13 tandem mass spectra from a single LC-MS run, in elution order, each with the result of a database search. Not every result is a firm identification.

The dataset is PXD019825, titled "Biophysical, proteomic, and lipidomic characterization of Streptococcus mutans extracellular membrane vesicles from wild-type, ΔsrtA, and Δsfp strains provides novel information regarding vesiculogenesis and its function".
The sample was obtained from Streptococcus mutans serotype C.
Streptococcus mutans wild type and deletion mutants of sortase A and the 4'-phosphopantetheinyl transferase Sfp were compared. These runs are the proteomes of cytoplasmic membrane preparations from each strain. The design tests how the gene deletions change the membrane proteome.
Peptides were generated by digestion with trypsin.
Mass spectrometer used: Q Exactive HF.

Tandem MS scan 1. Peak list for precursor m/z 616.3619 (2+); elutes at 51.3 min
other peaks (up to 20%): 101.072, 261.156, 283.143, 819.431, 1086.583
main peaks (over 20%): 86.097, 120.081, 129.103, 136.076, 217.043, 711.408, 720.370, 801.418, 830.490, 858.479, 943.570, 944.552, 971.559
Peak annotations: 261.156 y2 +NK | 711.408 b6 | 858.479 b7 +F | 971.559 b8 +L | 129.103 y1-H2O | 830.490 a7 | 943.570 a8 | 86.097 immonium L/I | 101.072 immonium Q | 120.081 immonium F
Peptide matches:
#1 RIQELAFLNK (prob. 90%)

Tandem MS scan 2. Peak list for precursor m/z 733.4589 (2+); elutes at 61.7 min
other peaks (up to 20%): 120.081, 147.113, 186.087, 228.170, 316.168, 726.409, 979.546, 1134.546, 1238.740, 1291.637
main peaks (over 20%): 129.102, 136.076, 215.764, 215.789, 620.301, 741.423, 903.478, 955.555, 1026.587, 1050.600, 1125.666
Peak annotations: 741.423 y7 | 955.555 y9 +TL | 1026.587 y10 +A | 1125.666 y11 +V | 1238.740 y12 +I | 228.170 b2 +VK
Peptide matches:
#1 VKIVATLGPAVEIR (prob. 90%)

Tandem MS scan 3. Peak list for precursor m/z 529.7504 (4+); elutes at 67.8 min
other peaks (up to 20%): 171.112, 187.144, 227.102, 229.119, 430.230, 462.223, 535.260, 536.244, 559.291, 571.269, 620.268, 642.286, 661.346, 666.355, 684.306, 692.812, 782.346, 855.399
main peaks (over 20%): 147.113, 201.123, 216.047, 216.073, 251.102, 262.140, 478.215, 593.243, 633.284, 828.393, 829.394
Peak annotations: 147.113 y1 +K | 201.123 b3 2+ +RMI | 661.346 b5 +LM[+15.9949] | 462.223 b7 2+ +FD
Peptide matches:
#1 RMILM[+15.9949]FDM[+15.9949]PTDTAEERK (prob. 50%)
#2 RM[+15.9949]ILMFDM[+15.9949]PTDTAEERK (prob. 25%)
#3 none of these (prob. 25%)

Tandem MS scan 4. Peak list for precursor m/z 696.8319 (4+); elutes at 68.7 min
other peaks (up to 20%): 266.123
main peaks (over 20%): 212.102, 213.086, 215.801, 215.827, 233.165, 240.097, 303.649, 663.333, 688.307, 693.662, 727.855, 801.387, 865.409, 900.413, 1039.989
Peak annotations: 663.333 y11 2+ | 727.855 y12 2+ +E | 801.387 y13 2+ +F | 865.409 y14 2+ +Q | 1039.989 y17 2+ +PDH | 693.662 y17 3+ | 240.097 b2-H2O | 900.413 b8-H2O | 213.086 int(PD) | 266.123 int(HQ)
Peptide matches:
#1 QEIFSTPDHQFEYSVSMTTRPQR (prob. 60%)
#2 none of these (prob. 40%)

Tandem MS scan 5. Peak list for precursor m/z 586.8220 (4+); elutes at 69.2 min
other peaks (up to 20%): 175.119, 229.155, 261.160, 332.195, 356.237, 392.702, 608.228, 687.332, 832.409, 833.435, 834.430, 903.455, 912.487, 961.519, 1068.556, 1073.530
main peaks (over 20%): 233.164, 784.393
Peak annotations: 175.119 y1 +R | 687.332 y6 | 784.393 y7 +P | 392.702 y7 2+ | 912.487 y8 +K | 261.160 b2 +FI | 332.195 b3 +A | 233.164 a2
Peptide matches:
#1 FIAAFKEDVAALGVKPATENPR (prob. 90%)

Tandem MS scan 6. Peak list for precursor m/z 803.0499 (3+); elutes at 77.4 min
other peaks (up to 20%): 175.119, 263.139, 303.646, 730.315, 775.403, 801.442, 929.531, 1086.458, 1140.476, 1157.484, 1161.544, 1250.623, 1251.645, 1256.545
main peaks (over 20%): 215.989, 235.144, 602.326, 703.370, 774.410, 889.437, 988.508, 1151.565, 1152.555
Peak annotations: 175.119 y1 +R | 602.326 y5 | 703.370 y6 +T | 774.410 y7 +A | 889.437 y8 +D | 988.508 y9 +V | 1151.565 y10 +Y | 1250.623 y11 +V | 730.315 b8 | 1086.458 b13 | 1157.484 b14 +A | 1256.545 b15 +V | 1140.476 b14-NH3 | 235.144 int(VY-CO) | 263.139 int(VY)
Peptide matches:
#1 SGNPSMGVGAGNGAVYVDATANLER (prob. 90%)

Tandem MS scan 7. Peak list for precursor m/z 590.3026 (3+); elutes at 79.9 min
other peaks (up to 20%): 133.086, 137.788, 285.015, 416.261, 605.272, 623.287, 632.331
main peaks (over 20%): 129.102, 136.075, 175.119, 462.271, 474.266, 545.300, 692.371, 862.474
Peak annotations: 175.119 y1 +R | 474.266 y4 +GLE | 545.300 y5 +A | 692.371 y6 +F | 862.474 y8 +AV | 136.075 immonium Y
Peptide matches:
#1 KEPFANGYAVFAGLER (prob. 90%)

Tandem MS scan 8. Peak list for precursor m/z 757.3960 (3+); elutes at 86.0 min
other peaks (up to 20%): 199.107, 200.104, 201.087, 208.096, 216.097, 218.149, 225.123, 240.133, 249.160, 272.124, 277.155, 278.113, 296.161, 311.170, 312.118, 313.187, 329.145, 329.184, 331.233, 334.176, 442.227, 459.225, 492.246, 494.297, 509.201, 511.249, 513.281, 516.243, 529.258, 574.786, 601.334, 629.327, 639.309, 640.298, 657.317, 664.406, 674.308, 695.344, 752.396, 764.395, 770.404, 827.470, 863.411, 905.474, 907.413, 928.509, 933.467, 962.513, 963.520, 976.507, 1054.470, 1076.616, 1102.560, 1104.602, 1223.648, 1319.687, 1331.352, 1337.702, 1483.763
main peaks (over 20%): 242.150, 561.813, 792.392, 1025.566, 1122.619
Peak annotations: 218.149 y2 +AK | 331.233 y3 +I | 494.297 y4 +Y | 664.406 y6 +GI | 827.470 y7 +Y | 928.509 y8 +T | 1025.566 y9 +P | 513.281 y9 2+ | 1122.619 y10 +P | 561.813 y10 2+ | 1337.702 y12 +NT | 242.150 b2 +IQ | 313.187 b3 +A | 442.227 b4 +E | 657.317 b7 +AGS | 770.404 b8 +L | 933.467 b9 +Y | 1104.602 y10-H2O | 1319.687 y12-H2O | 1483.763 y13-NH3 | 225.123 b2-NH3 | 296.161 b3-NH3 | 639.309 b7-H2O | 640.298 b7-NH3 | 752.396 b8-H2O | 629.327 a7 | 905.474 a9 | 199.107 int(TP) | 200.104 int(QA) | 201.087 int(AE) | 216.097 int(NT) | 249.160 int(LY-CO) | 272.124 int(AEA) | 277.155 int(LY) | 278.113 int(YN) | 329.145 int(QAE) | 329.184 int(AGSL) | 334.176 int(YGI) | 459.225 int(PPTY) | 492.246 int(LYNT) | 516.243 int(PPTYG) | 695.344 int(PTYGIY)
Peptide matches:
#1 IQAEAGSLYNTPPTYGIYIAK (prob. 99%)

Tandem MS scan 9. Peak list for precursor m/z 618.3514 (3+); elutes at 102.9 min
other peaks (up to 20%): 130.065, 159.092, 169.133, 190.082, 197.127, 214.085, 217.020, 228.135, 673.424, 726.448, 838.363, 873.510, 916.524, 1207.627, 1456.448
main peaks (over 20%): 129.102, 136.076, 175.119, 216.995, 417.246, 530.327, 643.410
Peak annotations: 175.119 y1 +R | 417.246 y3 +LE | 530.327 y4 +L | 643.410 y5 +L | 916.524 b9 | 726.448 y6-CH4SO | 228.135 int(GGI) | 136.076 immonium Y
Peptide matches:
#1 IKGGILGYNFM[+15.9949]LLLER (prob. 90%)

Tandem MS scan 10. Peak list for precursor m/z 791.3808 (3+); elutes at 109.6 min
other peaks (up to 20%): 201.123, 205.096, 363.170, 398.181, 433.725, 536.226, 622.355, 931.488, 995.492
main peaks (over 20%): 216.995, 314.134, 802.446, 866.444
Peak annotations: 622.355 y5 | 866.444 y7 +PM[+15.9949] | 433.725 y7 2+ | 995.492 y8 +E | 205.096 b2 +FG | 802.446 y7-CH4SO | 931.488 y8-CH4SO | 314.134 int(PTD) | 398.181 int(PWN)
Peptide matches:
#1 FGLPTDYSPWNVEPM[+15.9949]YQALK (prob. 60%)
#2 none of these (prob. 40%)

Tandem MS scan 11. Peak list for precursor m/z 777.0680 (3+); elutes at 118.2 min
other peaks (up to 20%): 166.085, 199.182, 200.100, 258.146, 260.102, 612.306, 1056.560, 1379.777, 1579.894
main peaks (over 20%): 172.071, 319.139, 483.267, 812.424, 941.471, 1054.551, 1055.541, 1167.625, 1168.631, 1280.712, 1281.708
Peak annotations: 483.267 y4 | 612.306 y5 +E | 812.424 y7 +SL | 941.471 y8 +E | 1054.551 y9 +L | 1167.625 y10 +I | 1280.712 y11 +L | 1379.777 y12 +V | 172.071 b2 +NG | 319.139 b3 +F | 258.146 y2-NH3 | 1168.631 y10 isotope | 1281.708 y11 isotope
Peptide matches:
#1 NGFVM[+15.9949]GEGAAVLILESLEHAQK (prob. 90%)

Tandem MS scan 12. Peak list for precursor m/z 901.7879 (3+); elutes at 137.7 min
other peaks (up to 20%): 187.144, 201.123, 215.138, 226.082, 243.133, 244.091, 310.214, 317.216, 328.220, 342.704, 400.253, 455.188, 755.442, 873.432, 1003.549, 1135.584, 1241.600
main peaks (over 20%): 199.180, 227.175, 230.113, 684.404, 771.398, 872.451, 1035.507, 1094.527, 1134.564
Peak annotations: 317.216 y3 +GLK | 771.398 y8 | 872.451 y9 +T | 1035.507 y10 +Y | 1134.564 y11 +V | 227.175 b2 +II | 328.220 b3 +T | 1094.527 b9 | 1241.600 b10 +F | 310.214 b3-H2O | 199.180 a2 | 187.144 int(IT-CO) | 201.123 int(VT) | 215.138 int(IT) | 230.113 int(TQ) | 243.133 int(LE) | 244.091 int(AGD) | 455.188 int(PNAGD)
Peptide matches:
#1 IITLEFDDFFVTQVYTPNAGDGLK (prob. 90%)

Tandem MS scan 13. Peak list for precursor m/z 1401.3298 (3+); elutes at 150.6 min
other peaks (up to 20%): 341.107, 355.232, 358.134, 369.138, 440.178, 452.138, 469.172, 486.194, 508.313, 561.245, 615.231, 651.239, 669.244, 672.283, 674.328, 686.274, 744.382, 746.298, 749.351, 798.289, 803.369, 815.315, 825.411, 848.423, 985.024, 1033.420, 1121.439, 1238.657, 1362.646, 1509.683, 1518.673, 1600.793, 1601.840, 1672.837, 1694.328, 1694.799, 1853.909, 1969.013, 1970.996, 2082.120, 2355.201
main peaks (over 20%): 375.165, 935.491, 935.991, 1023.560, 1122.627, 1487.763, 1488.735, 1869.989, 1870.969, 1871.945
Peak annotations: 508.313 y4 | 1023.560 y8 | 1122.627 y9 +V | 1487.763 y12 +SYD | 744.382 y12 2+ | 1869.989 y16 | 935.491 y16 2+ | 1969.013 y17 +V | 985.024 y17 2+ | 2082.120 y18 +L | 2355.201 y20 +SW | 1694.328 y28 2+ | 358.134 b3 +DNQ | 486.194 b4 +Q | 615.231 b5 +E | 686.274 b6 +A | 815.315 b7 +E | 341.107 b3-NH3 | 469.172 b4-NH3 | 669.244 b6-NH3 | 798.289 b7-NH3 | 375.165 int(PNY) | 561.245 int(PNYW) | 674.328 int(PNYWI) | 803.369 int(PNYWIE) | 935.991 y16 2+ isotope
Peptide matches:
#1 DNQQEAEPNYWIEDDSWLVPTAISYDVPFRDFTLK (prob. 90%)